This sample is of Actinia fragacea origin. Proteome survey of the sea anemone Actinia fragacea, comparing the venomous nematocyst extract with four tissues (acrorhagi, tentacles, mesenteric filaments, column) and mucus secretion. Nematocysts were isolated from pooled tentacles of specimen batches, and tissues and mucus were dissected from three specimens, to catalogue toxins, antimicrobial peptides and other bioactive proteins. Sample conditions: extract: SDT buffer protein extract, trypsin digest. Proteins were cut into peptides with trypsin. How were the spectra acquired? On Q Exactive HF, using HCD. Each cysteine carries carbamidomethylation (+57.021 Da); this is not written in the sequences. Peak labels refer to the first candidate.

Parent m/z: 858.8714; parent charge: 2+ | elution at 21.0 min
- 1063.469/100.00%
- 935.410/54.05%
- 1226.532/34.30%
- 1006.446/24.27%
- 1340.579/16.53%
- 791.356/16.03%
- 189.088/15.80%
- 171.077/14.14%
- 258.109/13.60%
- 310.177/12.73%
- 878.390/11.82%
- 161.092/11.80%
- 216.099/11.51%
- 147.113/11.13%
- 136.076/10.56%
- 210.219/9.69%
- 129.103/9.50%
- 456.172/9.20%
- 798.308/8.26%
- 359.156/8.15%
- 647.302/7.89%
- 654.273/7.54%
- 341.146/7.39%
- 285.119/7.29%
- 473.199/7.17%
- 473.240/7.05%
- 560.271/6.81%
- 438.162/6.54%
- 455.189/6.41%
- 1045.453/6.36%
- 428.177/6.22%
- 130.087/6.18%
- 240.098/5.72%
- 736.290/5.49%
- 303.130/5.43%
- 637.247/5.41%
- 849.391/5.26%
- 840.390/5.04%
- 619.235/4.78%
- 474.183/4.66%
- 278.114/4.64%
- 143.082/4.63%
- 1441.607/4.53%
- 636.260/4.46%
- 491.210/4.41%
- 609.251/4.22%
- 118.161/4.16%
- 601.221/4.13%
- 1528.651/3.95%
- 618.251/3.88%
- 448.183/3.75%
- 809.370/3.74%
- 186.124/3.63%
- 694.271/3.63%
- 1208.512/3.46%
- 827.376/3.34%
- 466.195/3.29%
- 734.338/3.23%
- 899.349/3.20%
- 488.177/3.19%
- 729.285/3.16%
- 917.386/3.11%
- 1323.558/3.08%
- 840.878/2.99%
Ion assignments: y1 (147.113); y2 (310.177); y3 (473.240); y4 (560.271); y5 (647.302); y6 (734.338); y7 (791.356); y8 (878.390); y9 (935.410); y10 (1006.446); y11 (1063.469); y12 (1226.532); y13 (1340.579); y15 (1528.651); b2 (189.088); b5 (491.210); b6 (654.273); y1-H2O (129.103); y1-NH3 (130.087); y11-H2O (1045.453); y12-H2O (1208.512); y13-NH3 (1323.558); b2-H2O (171.077); b3-H2O (258.109); b4-H2O (359.156); b5-H2O (473.199); b5-NH3 (474.183); b6-H2O (636.260); b6-NH3 (637.247); b7-NH3 (694.271); a2 (161.092); internal TN (216.099); internal NY (278.114); internal STN-H2O (285.119); internal STN (303.130); internal STNY (466.195); imm(Y) (136.076)
Sequence: TSSTNYGAGSGSSSYYK [0.99]
Formula: C72H105N19O30; Calculated mass: 1715.7275 Da; Explained intensity: 78%; Backbone bonds with an ion: 14 of 16; Protein match: Major antigen-like (LOC116302485, A0A6P8ILG1); Protein positions: 17-33; Peptide ends: one end was not made by the enzyme